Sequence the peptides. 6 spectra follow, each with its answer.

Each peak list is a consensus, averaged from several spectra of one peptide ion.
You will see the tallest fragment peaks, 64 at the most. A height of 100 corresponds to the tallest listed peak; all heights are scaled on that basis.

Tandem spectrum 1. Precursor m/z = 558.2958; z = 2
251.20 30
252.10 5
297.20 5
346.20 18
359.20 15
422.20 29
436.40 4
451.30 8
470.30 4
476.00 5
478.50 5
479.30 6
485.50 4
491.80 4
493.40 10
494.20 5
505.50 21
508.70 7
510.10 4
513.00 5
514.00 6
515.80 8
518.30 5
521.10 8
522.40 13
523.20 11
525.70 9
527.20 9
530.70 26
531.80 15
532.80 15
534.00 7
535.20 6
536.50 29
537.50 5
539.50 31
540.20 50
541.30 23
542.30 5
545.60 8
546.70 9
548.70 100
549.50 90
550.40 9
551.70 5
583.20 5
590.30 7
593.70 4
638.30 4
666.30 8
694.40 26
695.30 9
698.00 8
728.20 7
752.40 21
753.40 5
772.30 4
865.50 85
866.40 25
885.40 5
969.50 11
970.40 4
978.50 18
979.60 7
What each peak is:
422.20  y3
638.30  y5
752.40  y6
865.50  y7
978.50  y8
251.20  b2
694.40  b6
969.50  b8
346.20  b3-H2O
695.30  b6 isotope
753.40  y6 isotope
866.40  y7 isotope
970.40  b8 isotope
979.60  y8 isotope
Call: HLLNTDFQK, confident
Chemical formula: C50H78N14O15 | Protein's organism: Schizosaccharomyces pombe

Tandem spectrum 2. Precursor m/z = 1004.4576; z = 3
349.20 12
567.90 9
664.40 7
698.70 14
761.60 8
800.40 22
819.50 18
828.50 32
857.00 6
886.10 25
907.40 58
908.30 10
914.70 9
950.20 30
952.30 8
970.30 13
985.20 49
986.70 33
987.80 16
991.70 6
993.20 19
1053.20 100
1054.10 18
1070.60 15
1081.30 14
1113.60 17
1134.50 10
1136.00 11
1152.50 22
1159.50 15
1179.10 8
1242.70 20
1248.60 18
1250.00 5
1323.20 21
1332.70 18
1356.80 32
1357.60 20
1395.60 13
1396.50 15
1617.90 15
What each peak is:
349.20  y3
664.40  y6
907.40  y8
1134.50  y10
567.90  y10 2+
1248.60  y11
1395.60  y12
698.70  y12 2+
828.50  y14 2+
950.20  y16 2+
1070.60  y18 2+
1152.50  y19 2+
1113.60  b9
1242.70  b10
1356.80  b11
1053.20  b17 2+
819.50  y14-H2O 2+
1323.20  b22-H2O 2+
908.30  y8 isotope
Call: APVDYYYIQENPYFNNIDQDSISDK, confident
Chemical formula: C136H191N31O47 | Protein's organism: Schizosaccharomyces pombe

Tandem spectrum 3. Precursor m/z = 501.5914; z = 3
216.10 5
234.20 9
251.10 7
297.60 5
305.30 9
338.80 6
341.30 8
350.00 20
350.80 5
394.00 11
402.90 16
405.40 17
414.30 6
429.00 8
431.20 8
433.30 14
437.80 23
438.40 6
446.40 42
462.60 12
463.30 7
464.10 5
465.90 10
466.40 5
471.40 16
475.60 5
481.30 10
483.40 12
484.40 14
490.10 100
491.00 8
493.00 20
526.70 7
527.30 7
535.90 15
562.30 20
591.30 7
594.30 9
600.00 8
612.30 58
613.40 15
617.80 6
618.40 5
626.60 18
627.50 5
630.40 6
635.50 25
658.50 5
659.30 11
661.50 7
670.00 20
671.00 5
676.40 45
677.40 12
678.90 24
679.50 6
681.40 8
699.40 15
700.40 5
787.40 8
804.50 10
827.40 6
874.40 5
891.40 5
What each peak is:
234.20  y2
305.30  y3
433.30  y4
562.30  y5
676.40  y6
338.80  y6 2+
804.50  y7
402.90  y7 2+
891.40  y8
446.40  y8 2+
251.10  b2
612.30  b5
699.40  b6
827.40  b7
414.30  b7 2+
471.40  b8 2+
535.90  b9 2+
600.00  b10 2+
635.50  b11 2+
678.90  b12 2+
216.10  y2-H2O
659.30  y6-NH3
787.40  y7-NH3
874.40  y8-NH3
481.30  b4-H2O
594.30  b5-H2O
681.40  b6-H2O
405.40  b7-H2O 2+
670.00  b12-H2O 2+
613.40  b5 isotope
677.40  y6 isotope
700.40  b6 isotope
Call: HLFTLSQNEQASK, confident
Chemical formula: C65H103N19O22 | Protein's organism: Schizosaccharomyces pombe

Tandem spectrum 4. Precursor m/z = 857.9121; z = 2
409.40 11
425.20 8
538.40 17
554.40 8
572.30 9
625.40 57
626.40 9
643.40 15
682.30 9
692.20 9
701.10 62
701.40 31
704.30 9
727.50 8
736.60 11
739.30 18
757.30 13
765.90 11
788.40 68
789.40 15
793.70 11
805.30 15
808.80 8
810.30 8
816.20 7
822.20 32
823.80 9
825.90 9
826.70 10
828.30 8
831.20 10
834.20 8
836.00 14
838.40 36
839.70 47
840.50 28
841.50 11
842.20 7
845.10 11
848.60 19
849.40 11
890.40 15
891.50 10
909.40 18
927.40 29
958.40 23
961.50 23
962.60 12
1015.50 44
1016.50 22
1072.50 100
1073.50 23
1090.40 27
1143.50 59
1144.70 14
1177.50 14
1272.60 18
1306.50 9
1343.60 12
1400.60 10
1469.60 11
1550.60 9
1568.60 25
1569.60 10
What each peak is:
538.40  y4
625.40  y5
788.40  y6
958.40  y8
1015.50  y9
1072.50  y10
1143.50  y11
1272.60  y12
1343.60  y13
643.40  b6
757.30  b8
927.40  b10
1090.40  b11
1177.50  b12
1306.50  b13
1469.60  b14
1568.60  b15
842.20  y7-NH3
425.20  b4-H2O
682.30  b7-H2O
739.30  b8-H2O
838.40  b9-H2O
909.40  b10-H2O
1550.60  b15-H2O
572.30  b5 or y11 2+
626.40  y5 isotope
789.40  y6 isotope
1016.50  y9 isotope
1073.50  y10 isotope
1144.70  y11 isotope
1569.60  b15 isotope
Call: ELEAEAGGVAYSEYVK, confident
Chemical formula: C76H115N17O28 | Protein's organism: Schizosaccharomyces pombe

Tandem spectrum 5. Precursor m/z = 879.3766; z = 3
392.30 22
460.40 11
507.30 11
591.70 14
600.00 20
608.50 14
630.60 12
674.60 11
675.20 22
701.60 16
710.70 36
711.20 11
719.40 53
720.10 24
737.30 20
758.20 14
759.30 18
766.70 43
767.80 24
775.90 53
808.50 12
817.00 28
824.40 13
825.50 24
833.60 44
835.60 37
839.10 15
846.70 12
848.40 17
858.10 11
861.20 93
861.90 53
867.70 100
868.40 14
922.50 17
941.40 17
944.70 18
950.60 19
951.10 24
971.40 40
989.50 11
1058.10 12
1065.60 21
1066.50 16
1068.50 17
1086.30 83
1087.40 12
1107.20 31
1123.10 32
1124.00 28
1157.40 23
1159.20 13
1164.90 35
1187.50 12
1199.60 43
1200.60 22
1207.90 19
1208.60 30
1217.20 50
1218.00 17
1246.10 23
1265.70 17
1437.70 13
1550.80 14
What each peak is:
392.30  y4
507.30  y5
608.50  y6
737.30  y7
971.40  y9
1086.30  y10
1199.60  y11
1265.70  b11
1437.70  b13
719.40  b13 2+
1550.80  b14
775.90  b14 2+
833.60  b15 2+
950.60  b17 2+
1065.60  b19 2+
1123.10  b20 2+
1217.20  b22 2+
1068.50  y10-H2O
824.40  b15-H2O 2+
941.40  b17-H2O 2+
1087.40  y10 isotope
1200.60  y11 isotope
Call: DEDPLDHIDSQTALDSM(ox)ETDSTGK, probable
Chemical formula: C105H166N28O49S | Protein's organism: Schizosaccharomyces pombe

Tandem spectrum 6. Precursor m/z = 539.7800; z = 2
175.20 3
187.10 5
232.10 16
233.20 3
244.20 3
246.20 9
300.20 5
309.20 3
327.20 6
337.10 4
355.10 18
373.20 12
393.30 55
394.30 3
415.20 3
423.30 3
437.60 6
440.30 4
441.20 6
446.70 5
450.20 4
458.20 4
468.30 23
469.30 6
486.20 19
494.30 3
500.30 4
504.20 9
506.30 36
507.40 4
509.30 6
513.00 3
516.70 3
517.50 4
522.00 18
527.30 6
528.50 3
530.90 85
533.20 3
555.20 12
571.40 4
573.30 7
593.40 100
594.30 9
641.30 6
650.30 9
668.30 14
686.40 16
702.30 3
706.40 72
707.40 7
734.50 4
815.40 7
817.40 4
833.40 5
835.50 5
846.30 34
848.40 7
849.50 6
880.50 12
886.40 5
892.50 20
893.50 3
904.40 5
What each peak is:
175.20  y1
246.20  y2
393.30  y3
506.30  y4
593.40  y5
706.40  y6
835.50  y7
892.50  y8
504.20  y9 2+
187.10  b2
244.20  b3
373.20  b4
486.20  b5
573.30  b6
686.40  b7
833.40  b8
904.40  b9
817.40  y7-H2O
355.10  b4-H2O
468.30  b5-H2O
555.20  b6-H2O
668.30  b7-H2O
815.40  b8-H2O
886.40  b9-H2O
530.90  parent-H2O 2+
394.30  y3 isotope
469.30  b5-H2O isotope
507.40  y4 isotope
594.30  y5 isotope
707.40  y6 isotope
893.50  y8 isotope
Call: ADGELSIFAR, confident
Chemical formula: C47H75N13O16 | Protein's organism: Schizosaccharomyces pombe

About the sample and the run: Sample from Schizosaccharomyces pombe. Acquired with CID fragmentation. Low-resolution MS/MS; allow 0.5 m/z on fragment masses.